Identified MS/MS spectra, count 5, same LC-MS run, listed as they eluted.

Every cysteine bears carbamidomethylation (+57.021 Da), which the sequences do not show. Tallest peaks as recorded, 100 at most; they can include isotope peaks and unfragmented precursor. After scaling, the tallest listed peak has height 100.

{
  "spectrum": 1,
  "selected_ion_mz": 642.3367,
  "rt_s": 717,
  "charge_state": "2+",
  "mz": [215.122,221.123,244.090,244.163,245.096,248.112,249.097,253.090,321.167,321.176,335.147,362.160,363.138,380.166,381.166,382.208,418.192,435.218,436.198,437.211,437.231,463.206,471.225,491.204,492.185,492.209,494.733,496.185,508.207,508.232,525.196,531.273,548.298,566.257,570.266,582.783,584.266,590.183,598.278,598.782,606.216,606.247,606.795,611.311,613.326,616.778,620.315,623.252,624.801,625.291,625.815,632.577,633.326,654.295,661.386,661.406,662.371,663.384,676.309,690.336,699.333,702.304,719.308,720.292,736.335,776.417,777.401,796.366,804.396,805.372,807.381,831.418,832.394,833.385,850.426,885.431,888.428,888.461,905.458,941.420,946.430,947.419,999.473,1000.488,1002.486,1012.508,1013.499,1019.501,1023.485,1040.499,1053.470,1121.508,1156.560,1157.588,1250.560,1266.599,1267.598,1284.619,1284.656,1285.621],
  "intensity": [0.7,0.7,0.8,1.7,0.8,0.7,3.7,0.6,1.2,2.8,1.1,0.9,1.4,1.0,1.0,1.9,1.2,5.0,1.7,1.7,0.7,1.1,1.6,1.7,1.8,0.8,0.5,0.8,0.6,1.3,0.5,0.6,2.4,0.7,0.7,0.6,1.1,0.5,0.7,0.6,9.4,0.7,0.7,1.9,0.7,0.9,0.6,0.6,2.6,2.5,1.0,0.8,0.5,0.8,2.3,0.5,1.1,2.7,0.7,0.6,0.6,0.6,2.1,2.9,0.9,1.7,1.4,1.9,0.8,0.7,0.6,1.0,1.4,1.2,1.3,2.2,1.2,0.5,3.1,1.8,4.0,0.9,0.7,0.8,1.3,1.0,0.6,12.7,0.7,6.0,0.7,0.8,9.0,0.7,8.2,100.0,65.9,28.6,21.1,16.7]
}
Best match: KGVNPDSNEVPK
How sure: probable
Precursor error: +5.5 ppm
Measured neutral mass: 1282.659 Da
Peak labels: b10 = 1040.499; y8 = 885.431; b6 = 611.311; b4-NH3 = 382.208; b9 = 941.420; y2 = 244.163; b9 2+ = 471.225; a10 = 1012.508; y9 = 999.473; b10-NH3 = 1023.485; parent-H2O 2+ = 633.326
Looks chimeric with: QHNQDLINSSK/2 at m/z 642.32, with y3 = 321.176; b3 = 380.166; y4 = 435.218; y5 = 548.298; b5 = 623.252; y6 = 661.386; b6 = 736.335; y7 = 776.417

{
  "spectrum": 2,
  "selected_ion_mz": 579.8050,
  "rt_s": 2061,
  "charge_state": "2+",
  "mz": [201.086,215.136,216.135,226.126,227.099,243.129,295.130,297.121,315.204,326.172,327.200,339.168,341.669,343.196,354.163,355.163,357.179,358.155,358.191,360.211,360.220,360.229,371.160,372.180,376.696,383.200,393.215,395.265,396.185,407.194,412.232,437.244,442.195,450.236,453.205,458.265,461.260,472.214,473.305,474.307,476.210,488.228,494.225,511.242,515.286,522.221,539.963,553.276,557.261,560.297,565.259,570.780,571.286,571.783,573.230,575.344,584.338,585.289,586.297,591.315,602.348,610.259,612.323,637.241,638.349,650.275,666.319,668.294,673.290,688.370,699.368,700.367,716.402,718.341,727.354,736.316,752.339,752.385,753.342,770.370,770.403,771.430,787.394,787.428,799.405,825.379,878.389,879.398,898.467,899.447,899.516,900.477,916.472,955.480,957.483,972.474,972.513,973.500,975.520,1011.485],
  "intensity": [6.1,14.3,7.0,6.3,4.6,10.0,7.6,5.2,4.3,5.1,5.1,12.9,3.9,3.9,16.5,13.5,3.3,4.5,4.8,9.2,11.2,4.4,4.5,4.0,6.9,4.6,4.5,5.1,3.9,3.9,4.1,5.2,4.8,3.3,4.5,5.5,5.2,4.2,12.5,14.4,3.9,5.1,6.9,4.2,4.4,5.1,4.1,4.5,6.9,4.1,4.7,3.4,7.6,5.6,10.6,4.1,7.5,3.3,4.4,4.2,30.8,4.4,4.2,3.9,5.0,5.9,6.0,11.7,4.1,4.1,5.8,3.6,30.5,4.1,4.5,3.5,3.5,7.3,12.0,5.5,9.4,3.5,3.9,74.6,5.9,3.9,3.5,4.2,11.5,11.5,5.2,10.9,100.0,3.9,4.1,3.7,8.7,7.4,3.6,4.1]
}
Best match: EIEANELNVK
How sure: confident
Precursor error: +2.3 ppm
Measured neutral mass: 1157.595 Da
Peak labels: y8 = 916.472; y7 = 787.428; y5 = 602.348; y6 = 716.402; b3-H2O = 354.163; a2 = 215.136; internal NEL-H2O = 339.168; y4 = 473.305; b6-H2O = 668.294; y8-H2O = 898.467; y8-NH3 = 899.447; y3 = 360.220; y7-NH3 = 770.403; parent-NH3 2+ = 571.286; y5-H2O = 584.338; b5 = 557.261; internal EA = 201.086; y6-NH3 = 699.368; parent-NH3 2+ M+1 = 571.783; internal LNV = 327.200; y9 2+ = 515.286; b3 = 372.180; y3-NH3 = 343.196; y6-NH3 M+1 = 700.367; internal NEL = 357.179

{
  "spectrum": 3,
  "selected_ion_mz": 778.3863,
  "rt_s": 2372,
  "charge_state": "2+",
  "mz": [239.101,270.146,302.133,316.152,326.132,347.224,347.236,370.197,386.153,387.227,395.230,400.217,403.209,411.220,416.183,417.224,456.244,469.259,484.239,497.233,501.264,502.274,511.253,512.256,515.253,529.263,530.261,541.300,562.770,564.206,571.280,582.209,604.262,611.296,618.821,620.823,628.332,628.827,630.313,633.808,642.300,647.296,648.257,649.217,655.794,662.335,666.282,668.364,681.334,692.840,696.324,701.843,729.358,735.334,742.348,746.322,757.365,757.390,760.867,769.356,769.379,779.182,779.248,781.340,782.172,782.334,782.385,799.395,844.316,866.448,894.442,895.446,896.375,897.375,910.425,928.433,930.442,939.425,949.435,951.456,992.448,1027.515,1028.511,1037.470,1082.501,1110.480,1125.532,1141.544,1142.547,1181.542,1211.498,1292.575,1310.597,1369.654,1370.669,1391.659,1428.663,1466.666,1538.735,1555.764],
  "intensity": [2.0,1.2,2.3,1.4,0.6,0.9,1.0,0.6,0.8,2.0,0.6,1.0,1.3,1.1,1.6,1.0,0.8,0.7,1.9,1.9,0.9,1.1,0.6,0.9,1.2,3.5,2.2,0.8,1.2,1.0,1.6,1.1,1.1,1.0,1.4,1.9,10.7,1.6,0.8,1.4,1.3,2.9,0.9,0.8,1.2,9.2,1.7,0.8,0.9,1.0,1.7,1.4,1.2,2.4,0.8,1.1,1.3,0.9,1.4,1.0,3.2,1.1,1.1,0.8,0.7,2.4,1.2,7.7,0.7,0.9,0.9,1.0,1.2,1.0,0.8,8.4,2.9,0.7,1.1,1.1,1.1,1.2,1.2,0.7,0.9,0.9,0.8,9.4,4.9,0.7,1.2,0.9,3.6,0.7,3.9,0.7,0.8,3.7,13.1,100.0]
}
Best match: QGLTEVGYEVSM(+15.99)VK
How sure: probable
Precursor error: -1.2 ppm
Organism: Flavobacterium johnsoniae
Measured neutral mass: 1554.758 Da
Peak labels: parent = 1555.764; b6 = 628.332; b12 = 1310.597; b5 = 529.263; parent-H2O 2+ = 769.379; y9 M+1 = 1028.511; y9 = 1027.515; b4 = 400.217; a5 = 501.264; b12-H2O = 1292.575; b13-H2O = 1391.659; b5-H2O = 511.253

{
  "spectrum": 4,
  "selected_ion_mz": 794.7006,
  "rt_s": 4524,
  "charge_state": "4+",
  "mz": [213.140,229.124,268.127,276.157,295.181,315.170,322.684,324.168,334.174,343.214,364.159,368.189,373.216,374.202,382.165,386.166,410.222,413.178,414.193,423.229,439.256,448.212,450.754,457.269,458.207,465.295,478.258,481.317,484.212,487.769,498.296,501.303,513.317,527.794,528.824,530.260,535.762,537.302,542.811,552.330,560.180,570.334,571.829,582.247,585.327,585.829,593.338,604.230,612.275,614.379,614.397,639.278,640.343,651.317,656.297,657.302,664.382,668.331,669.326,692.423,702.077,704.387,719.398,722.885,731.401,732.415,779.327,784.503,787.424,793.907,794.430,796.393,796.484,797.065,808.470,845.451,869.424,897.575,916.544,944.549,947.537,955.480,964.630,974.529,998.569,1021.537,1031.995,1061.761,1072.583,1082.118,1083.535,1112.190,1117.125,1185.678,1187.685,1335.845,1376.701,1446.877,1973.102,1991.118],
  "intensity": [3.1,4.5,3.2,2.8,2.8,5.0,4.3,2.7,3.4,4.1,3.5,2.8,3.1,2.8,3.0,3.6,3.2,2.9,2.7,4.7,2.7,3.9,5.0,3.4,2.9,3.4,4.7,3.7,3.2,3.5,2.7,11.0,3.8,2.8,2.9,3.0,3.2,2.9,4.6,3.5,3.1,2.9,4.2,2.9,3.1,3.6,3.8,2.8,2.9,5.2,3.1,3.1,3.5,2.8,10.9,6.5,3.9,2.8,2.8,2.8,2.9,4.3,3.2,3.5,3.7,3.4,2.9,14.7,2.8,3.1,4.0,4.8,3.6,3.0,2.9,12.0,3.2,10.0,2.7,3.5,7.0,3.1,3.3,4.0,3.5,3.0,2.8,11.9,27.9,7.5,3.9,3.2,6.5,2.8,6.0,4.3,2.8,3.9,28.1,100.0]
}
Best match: SYKPVGVNVAGLPTNSAGQPLLDLAVIKPEK
How sure: probable
Precursor error: +2.5 ppm
Organism: Flavobacterium johnsoniae
Measured neutral mass: 3174.773 Da
Peak labels: y19 = 1991.118; y19-H2O = 1973.102; b11 = 1072.583; y7 = 784.503; b8 = 845.451; y4 = 501.303; y8 = 897.575; y18 2+ = 947.537; y5 = 614.379; b8 2+ = 423.229; y12 = 1335.845; y19 3+ = 664.382; y13-NH3 = 1446.877; b12 2+ = 593.338; b7 = 731.401; y15 2+ = 796.484; y3 = 373.216; y20 3+ = 702.077; b11-H2O 2+ = 527.794; b12 = 1185.678; y2 = 276.157; internal PLLD = 439.256; y9-NH3 2+ = 498.296

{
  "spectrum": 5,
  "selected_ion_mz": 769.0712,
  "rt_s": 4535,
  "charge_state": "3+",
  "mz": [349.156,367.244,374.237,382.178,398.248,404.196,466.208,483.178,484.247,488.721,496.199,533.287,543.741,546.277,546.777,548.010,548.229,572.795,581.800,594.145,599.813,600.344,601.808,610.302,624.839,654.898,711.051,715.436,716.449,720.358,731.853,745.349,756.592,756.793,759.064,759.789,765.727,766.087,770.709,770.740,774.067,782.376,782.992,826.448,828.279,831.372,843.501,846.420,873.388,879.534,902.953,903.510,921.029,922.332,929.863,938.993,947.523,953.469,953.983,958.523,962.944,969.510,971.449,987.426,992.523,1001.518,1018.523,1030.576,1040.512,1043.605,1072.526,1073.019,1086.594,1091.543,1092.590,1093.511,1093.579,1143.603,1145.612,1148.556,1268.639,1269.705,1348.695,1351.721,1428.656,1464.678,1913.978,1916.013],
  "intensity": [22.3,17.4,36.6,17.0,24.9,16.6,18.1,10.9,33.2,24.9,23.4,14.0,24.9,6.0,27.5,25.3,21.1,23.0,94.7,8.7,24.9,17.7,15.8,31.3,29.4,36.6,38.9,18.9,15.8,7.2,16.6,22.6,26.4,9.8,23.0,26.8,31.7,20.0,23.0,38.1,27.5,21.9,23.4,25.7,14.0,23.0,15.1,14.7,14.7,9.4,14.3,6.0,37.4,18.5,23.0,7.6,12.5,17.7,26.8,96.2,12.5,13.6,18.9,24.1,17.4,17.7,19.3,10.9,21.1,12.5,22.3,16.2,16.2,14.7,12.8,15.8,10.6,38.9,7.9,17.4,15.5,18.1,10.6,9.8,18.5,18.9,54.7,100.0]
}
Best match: LRPLSFDDFAGQDQVLENLK
How sure: probable
Precursor error: +7.3 ppm
Organism: Flavobacterium johnsoniae
Measured neutral mass: 2304.192 Da
Peak labels: y8 = 958.523; b10 2+ = 581.800; b17-H2O = 1913.978; y10 = 1143.603; y3 = 374.237; b11 2+ = 610.302; b10-H2O 2+ = 572.795; y18 2+ = 1018.523; y6 = 715.436; b3 = 367.244; internal FAGQ = 404.196; b13 2+ = 731.853; y9 = 1086.594; b11-NH3 2+ = 601.808; y7 = 843.501; b9 = 1091.543; b9 2+ = 546.277

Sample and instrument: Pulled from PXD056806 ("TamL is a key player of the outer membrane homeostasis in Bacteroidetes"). Sampled organism(s): Flavobacterium johnsoniae. The sample: medium: CYE medium. The proteins underwent trypsin digestion. Data were collected on timsTOF Pro.